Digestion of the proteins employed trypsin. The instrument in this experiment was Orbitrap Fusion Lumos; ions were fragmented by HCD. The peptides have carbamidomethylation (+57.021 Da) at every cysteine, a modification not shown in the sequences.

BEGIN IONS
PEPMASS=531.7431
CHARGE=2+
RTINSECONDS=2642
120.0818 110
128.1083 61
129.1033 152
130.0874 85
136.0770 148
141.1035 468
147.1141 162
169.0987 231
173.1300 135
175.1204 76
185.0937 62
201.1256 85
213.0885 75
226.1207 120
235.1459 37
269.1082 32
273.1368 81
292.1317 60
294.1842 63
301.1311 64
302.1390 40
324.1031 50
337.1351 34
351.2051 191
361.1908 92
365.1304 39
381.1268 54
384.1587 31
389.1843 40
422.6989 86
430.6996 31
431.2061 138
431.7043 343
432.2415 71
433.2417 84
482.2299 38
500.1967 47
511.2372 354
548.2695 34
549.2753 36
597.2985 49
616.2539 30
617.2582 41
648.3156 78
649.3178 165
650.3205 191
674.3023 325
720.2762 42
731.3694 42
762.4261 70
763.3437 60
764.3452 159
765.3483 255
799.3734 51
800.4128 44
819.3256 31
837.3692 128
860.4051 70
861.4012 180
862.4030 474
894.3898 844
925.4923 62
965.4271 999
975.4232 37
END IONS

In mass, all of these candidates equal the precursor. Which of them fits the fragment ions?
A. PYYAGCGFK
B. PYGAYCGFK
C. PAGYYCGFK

C: PAGYYCGFK. Matched b and y ions: 5 for A, 7 for B and 11 for C.

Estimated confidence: high
Ions assigned: 147.11 [y1], 294.18 [y2], 351.21 [y3], 511.24 [y4], 674.30 [y5], 837.37 [y6], 894.39 [y7], 965.43 [y8], 169.10 [b2], 226.12 [b3], 389.18 [b4], 129.10 [y1-H2O], 130.09 [y1-NH3], 141.10 [a2], 361.19 [a4], 292.13 [int AGY], 324.10 [int YC], 365.13 [int CGF], 381.13 [int YCG], 384.16 [int GYY], 120.08 [imm. F], 136.08 [imm. Y]